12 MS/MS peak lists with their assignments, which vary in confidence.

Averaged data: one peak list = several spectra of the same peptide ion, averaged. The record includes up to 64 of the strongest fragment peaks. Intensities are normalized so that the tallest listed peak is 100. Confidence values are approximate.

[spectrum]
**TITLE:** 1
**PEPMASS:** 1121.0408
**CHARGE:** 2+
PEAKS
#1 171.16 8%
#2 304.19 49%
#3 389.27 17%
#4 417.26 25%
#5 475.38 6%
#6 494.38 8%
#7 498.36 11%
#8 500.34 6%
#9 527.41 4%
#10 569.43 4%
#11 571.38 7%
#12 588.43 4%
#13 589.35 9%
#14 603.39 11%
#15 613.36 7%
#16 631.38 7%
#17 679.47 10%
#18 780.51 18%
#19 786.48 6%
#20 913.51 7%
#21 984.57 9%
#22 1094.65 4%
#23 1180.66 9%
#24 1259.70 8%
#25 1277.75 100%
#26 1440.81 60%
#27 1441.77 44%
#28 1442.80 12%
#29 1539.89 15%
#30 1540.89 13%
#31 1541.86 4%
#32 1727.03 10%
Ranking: {"DMGIVDAVYPSALETADQAFK": "90%"}
Modified residues: none
Chemical formula: C99H153N23O34S
Fragment assignments: 679.47 -> y6+ | 780.51 -> y7+ | 1180.66 -> y11+ | 1277.75 -> y12+ | 1440.81 -> y13+ | 1539.89 -> y14+ | 304.19 -> b3+ | 417.26 -> b4+ | 631.38 -> b6+ | 475.38 -> y4-H2O+ | 1259.70 -> y12-H2O+ | 498.36 -> b5-H2O+ | 613.36 -> b6-H2O+ | 389.27 -> a4+ | 603.39 -> a6+ | 1441.77 -> y13+ M+1 | 1540.89 -> y14+ M+1

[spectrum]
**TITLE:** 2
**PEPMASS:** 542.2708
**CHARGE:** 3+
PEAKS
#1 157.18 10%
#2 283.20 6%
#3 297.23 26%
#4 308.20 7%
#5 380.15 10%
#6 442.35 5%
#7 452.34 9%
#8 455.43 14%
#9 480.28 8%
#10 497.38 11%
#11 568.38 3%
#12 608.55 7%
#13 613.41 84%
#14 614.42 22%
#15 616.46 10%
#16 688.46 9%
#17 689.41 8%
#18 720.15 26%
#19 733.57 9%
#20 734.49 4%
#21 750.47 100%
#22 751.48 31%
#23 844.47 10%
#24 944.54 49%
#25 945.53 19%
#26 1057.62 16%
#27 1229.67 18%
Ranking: {"APAGVGDLGHHAGYFR": "90%"}
Modified residues: none
Chemical formula: C73H105N23O20
Fragment assignments: 613.41 -> y5+ | 750.47 -> y6+ | 944.54 -> y8+ | 1057.62 -> y9+ | 1229.67 -> y11+ | 297.23 -> b4+ | 568.38 -> b7+ | 157.18 -> y1-H2O+ | 720.15 -> y14-H2O++ | 614.42 -> y5+ M+1 | 751.48 -> y6+ M+1 | 945.53 -> y8+ M+1

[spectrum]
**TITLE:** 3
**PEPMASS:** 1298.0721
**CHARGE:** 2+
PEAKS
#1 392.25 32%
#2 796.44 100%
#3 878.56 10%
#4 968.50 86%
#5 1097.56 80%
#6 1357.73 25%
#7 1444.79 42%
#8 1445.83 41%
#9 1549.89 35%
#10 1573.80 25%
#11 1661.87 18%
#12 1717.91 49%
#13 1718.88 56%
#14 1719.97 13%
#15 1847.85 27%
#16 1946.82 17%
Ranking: {"EEYEVVEGSESFIEGDYGSQVSR": "90%"}
Modified residues: none
Chemical formula: C111H163N27O45
Fragment assignments: 796.44 -> y7+ | 968.50 -> y9+ | 1097.56 -> y10+ | 1357.73 -> y12+ | 1444.79 -> y13+ | 1573.80 -> y14+ | 1717.91 -> y16+ | 878.56 -> b7+ | 1445.83 -> y13+ M+1 | 1718.88 -> y16+ M+1

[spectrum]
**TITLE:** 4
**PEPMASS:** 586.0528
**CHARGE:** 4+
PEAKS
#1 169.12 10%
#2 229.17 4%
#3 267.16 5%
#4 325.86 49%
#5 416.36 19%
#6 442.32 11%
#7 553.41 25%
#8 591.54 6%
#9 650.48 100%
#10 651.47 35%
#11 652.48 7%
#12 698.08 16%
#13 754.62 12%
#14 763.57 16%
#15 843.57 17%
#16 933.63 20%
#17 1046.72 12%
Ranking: {"APGDTAGTETEHQLGLLPHQLR": "90%"}
Modified residues: none
Chemical formula: C100H161N31O34
Fragment assignments: 416.36 -> y3+ | 553.41 -> y4+ | 650.48 -> y5+ | 325.86 -> y5++ | 763.57 -> y6+ | 933.63 -> y8+ | 1046.72 -> y9+ | 591.54 -> y15+++ | 169.12 -> b2+ | 442.32 -> b5+ | 651.47 -> y5+ M+1

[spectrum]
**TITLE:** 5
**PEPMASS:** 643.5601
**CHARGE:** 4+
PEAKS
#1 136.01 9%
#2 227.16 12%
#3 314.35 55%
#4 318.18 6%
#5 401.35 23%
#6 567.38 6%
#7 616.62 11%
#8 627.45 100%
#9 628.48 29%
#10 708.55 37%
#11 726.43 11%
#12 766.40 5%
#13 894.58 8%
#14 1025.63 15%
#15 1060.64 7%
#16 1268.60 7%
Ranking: {"EEC[Carbamidomethyl]GHIIHEYFLSDDVPELIR": "90%"}
Modified residues: carbamidomethylation on C3
Chemical formula: C114H171N29O37S
Fragment assignments: 401.35 -> y3+ | 627.45 -> y5+ | 314.35 -> y5++ | 1268.60 -> b10+ | 708.55 -> b11++ | 1025.63 -> y9-H2O+ | 726.43 -> y6+ or b6+ | 136.01 -> imm. Y | 628.48 -> y5+ M+1

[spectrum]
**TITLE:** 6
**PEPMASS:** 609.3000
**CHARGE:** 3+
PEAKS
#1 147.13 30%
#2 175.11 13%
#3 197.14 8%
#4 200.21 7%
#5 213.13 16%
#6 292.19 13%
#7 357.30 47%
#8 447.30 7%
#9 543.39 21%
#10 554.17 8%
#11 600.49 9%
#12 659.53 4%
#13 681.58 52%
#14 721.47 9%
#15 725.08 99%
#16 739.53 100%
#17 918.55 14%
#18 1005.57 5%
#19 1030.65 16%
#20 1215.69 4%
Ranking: {"ETFSSDEYKPVGEPIK": "90%"}
Modified residues: none
Chemical formula: C82H124N18O29
Fragment assignments: 147.13 -> y1+ | 357.30 -> y3+ | 543.39 -> y5+ | 739.53 -> y7+ | 1030.65 -> y9+ | 681.58 -> y12++ | 725.08 -> y13++ | 721.47 -> y7-H2O+ | 213.13 -> b2-H2O+ | 447.30 -> b4-H2O+

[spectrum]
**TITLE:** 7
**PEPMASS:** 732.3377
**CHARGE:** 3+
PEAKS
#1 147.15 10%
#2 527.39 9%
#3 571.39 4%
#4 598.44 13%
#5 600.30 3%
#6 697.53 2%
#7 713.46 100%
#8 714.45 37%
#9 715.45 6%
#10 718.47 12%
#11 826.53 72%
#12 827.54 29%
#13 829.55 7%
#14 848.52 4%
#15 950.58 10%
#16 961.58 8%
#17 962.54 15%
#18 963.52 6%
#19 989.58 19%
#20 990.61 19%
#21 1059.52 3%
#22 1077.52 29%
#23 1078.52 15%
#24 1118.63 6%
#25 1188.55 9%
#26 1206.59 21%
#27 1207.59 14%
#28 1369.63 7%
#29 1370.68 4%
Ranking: {"DRLAAADLYEDDEEEALEK": "99%"}
Modified residues: none
Chemical formula: C92H143N23O39
Fragment assignments: 147.15 -> y1+ | 718.47 -> y6+ | 962.54 -> y8+ | 1077.52 -> y9+ | 1206.59 -> y10+ | 1369.63 -> y11+ | 527.39 -> b5+ | 598.44 -> b6+ | 713.46 -> b7+ | 826.53 -> b8+ | 989.58 -> b9+ | 1118.63 -> b10+ | 571.39 -> y5-H2O+ | 829.55 -> y7-H2O+ | 1059.52 -> y9-H2O+ | 1188.55 -> y10-H2O+ | 961.58 -> a9+ | 714.45 -> b7+ M+1 | 827.54 -> b8+ M+1 | 963.52 -> y8+ M+1 | 1078.52 -> y9+ M+1 | 1207.59 -> y10+ M+1 | 1370.68 -> y11+ M+1

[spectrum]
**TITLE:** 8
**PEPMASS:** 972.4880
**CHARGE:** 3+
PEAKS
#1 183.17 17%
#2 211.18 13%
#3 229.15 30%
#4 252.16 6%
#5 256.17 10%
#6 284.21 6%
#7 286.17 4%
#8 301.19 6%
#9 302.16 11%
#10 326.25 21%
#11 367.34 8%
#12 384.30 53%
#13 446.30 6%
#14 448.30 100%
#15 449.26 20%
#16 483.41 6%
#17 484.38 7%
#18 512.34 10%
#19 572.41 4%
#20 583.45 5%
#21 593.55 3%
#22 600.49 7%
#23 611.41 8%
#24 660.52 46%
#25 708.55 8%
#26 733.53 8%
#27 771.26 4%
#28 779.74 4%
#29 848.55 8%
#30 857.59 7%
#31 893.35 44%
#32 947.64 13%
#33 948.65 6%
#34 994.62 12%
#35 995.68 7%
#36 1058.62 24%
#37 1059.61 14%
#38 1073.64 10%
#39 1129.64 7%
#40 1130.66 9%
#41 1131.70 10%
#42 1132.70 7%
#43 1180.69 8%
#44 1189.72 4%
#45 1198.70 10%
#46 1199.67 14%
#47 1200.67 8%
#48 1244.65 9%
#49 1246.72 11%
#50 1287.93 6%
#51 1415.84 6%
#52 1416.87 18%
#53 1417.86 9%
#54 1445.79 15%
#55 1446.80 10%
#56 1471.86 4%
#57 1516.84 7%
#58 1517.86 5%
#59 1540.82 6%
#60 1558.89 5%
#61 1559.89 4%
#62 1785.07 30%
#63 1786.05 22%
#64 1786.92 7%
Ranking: {"EVIPLRPTYETDGSLDAPLDWVPGM[Oxidation]K": "90%"}
Modified residues: oxidation on M25
Chemical formula: C131H203N31O42S
Fragment assignments: 448.30 -> y4+ | 733.53 -> y6+ | 367.34 -> y6++ | 848.55 -> y7+ | 1058.62 -> y9+ | 1129.64 -> y10+ | 1244.65 -> y11+ | 1287.93 -> y23++ | 229.15 -> b2+ | 708.55 -> b6+ | 1198.70 -> b10+ | 1471.86 -> b13+ | 1558.89 -> b14+ | 211.18 -> b2-H2O+ | 1180.69 -> b10-H2O+ | 1540.82 -> b14-H2O+ | 449.26 -> y4+ M+1 | 1059.61 -> y9+ M+1 | 1559.89 -> b14+ M+1

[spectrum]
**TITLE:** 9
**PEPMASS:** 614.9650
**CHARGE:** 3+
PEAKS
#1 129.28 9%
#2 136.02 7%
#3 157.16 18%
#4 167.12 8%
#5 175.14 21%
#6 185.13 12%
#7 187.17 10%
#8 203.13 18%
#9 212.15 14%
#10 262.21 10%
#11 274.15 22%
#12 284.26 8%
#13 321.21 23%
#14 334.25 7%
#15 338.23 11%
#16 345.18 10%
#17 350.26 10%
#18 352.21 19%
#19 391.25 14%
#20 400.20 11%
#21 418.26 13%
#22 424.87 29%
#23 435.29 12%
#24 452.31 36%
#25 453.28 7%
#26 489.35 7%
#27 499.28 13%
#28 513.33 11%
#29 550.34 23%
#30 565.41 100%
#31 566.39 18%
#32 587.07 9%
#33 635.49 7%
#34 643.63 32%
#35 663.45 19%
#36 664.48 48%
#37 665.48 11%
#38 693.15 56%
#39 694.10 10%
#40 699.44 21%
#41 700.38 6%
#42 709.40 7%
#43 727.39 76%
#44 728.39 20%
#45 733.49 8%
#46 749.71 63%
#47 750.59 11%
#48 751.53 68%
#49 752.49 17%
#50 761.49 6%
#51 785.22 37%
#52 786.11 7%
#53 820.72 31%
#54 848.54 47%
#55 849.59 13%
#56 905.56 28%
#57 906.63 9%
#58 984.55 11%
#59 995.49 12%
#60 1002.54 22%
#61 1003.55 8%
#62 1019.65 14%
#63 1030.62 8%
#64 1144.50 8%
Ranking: {"DVHM[Oxidation]DLPNGPSVINYR": "99%"}
Modified residues: oxidation on M4
Chemical formula: C79H123N23O26S
Fragment assignments: 175.14 -> y1+ | 338.23 -> y2+ | 452.31 -> y3+ | 565.41 -> y4+ | 664.48 -> y5+ | 751.53 -> y6+ | 848.54 -> y7+ | 424.87 -> y7++ | 905.56 -> y8+ | 1019.65 -> y9+ | 352.21 -> b3+ | 499.28 -> b4+ | 727.39 -> b6+ | 995.49 -> b9+ | 157.16 -> y1-H2O+ | 321.21 -> y2-NH3+ | 435.29 -> y3-NH3+ | 733.49 -> y6-H2O+ | 1002.54 -> y9-NH3+ | 334.25 -> b3-H2O+ | 709.40 -> b6-H2O+ | 489.35 -> b9-H2O++ | 187.17 -> a2+ | 699.44 -> a6+ | 136.02 -> imm. Y | 566.39 -> y4+ M+1 | 665.48 -> y5+ M+1 | 728.39 -> b6+ M+1 | 752.49 -> y6+ M+1 | 849.59 -> y7+ M+1 | 906.63 -> y8+ M+1 | 1003.55 -> y9-NH3+ M+1

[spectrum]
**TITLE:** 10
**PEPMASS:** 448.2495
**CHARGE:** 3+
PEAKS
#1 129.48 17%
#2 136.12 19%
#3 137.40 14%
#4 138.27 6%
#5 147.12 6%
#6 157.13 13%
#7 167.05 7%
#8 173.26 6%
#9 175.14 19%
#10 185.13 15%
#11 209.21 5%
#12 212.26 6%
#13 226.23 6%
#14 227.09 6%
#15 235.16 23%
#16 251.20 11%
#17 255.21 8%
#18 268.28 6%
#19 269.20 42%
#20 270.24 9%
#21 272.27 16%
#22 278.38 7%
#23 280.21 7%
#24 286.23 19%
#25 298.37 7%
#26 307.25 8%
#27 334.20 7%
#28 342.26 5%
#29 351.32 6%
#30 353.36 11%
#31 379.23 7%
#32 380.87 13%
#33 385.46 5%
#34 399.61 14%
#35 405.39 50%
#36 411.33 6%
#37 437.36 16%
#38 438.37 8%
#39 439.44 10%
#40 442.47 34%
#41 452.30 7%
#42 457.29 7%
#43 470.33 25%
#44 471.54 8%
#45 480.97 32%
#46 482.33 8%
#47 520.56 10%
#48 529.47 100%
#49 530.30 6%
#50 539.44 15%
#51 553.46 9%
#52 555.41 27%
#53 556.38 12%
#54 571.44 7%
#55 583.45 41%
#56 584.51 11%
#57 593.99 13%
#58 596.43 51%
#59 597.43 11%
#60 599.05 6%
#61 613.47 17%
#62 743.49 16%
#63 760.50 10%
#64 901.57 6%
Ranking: {"ERPSLFGGARPR": "99%"}
Modified residues: none
Chemical formula: C58H95N21O16
Fragment assignments: 175.14 -> y1+ | 272.27 -> y2+ | 556.38 -> y5+ | 613.47 -> y6+ | 307.25 -> y6++ | 760.50 -> y7+ | 380.87 -> y7++ | 437.36 -> y8++ | 480.97 -> y9++ | 529.47 -> y10++ | 353.36 -> y10+++ | 405.39 -> y11+++ | 286.23 -> b2+ | 470.33 -> b4+ | 583.45 -> b5+ | 157.13 -> y1-H2O+ | 255.21 -> y2-NH3+ | 411.33 -> y3-NH3+ | 482.33 -> y4-NH3+ | 539.44 -> y5-NH3+ | 596.43 -> y6-NH3+ | 743.49 -> y7-NH3+ | 520.56 -> y10-H2O++ | 268.28 -> b2-H2O+ | 269.20 -> b2-NH3+ | 452.30 -> b4-H2O+ | 555.41 -> a5+ | 442.47 -> p-H2O+++ | 584.51 -> b5+ M+1 | 597.43 -> y6-NH3+ M+1

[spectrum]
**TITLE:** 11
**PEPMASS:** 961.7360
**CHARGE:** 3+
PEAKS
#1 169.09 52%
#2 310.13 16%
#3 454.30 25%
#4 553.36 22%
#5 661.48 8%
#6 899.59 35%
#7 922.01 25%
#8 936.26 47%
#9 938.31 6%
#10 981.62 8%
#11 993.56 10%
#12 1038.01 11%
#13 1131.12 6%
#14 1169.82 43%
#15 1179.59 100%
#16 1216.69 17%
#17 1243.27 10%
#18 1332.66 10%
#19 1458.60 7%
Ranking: {"ETPAEPADSDWESHDDSDHTQSGITR": "60%"}
Fragment assignments: 661.48 -> y6+ | 899.59 -> y8+ | 1216.69 -> y11+ | 936.26 -> y16++ | 1243.27 -> y22++ | 1169.82 -> y21-H2O++ | 310.13 -> b3-H2O+

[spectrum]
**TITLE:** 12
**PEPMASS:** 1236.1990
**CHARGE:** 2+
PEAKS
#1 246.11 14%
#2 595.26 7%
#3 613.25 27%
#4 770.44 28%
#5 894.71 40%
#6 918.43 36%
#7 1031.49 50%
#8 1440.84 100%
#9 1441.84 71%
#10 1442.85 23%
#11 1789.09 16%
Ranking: {"DVVDALAPHLPPIYTVGPLASVVK": "90%"}
Modified residues: none
Chemical formula: C116H187N27O32
Fragment assignments: 246.11 -> y2+ | 770.44 -> y8+ | 1440.84 -> y14+ | 894.71 -> y17++ | 613.25 -> b6+ | 918.43 -> b9+ | 1031.49 -> b10+ | 595.26 -> b6-H2O+ | 1441.84 -> y14+ M+1

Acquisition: Organism: Zea mays. Ions fragmented via HCD. Expect fragment mass errors of up to 0.5 m/z.